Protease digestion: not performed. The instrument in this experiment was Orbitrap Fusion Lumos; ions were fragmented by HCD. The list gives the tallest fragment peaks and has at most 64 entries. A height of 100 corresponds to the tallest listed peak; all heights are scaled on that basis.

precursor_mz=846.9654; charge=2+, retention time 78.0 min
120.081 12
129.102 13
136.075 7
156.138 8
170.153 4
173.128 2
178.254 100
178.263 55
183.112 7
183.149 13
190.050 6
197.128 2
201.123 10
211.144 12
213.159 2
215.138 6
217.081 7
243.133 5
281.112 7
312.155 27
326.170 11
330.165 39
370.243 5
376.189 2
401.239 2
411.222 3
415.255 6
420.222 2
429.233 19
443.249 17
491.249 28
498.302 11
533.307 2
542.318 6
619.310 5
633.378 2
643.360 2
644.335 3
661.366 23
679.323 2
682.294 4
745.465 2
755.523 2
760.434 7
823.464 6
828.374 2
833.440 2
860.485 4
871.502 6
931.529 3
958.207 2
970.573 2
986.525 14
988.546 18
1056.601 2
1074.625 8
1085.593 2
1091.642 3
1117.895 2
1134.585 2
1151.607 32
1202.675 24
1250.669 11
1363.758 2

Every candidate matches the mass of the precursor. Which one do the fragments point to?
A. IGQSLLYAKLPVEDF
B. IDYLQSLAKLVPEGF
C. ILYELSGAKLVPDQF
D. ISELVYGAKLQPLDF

D; ISELVYGAKLQPLDF.

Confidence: firm, 99%
What each peak is:
m/z 120.081: imm(F)
m/z 136.075: imm(Y)
m/z 173.128: a2+
m/z 183.112: b2-H2O+
m/z 183.149: int PL-CO
m/z 201.123: b2+
m/z 211.144: int PL
m/z 213.159: int LV
m/z 215.138: int EL-CO
m/z 217.081: int SE
m/z 243.133: int EL
m/z 281.112: y2+
m/z 312.155: b3-H2O+
m/z 326.170: int PLD
m/z 330.165: b3+
m/z 370.243: int KLQ
m/z 376.189: y3-H2O+
m/z 415.255: a4+
m/z 420.222: int YGAK
m/z 429.233: int SELV
m/z 443.249: b4+
m/z 491.249: y4+
m/z 542.318: b5+
m/z 619.310: y5+
m/z 833.440: b8+
m/z 860.485: y7+
m/z 931.529: y8+
m/z 988.546: y9+
m/z 1056.601: b10-H2O+
m/z 1074.625: b10+
m/z 1134.585: y10-NH3+
m/z 1151.607: y10+
m/z 1202.675: b11+
m/z 1250.669: y11+
m/z 1363.758: y12+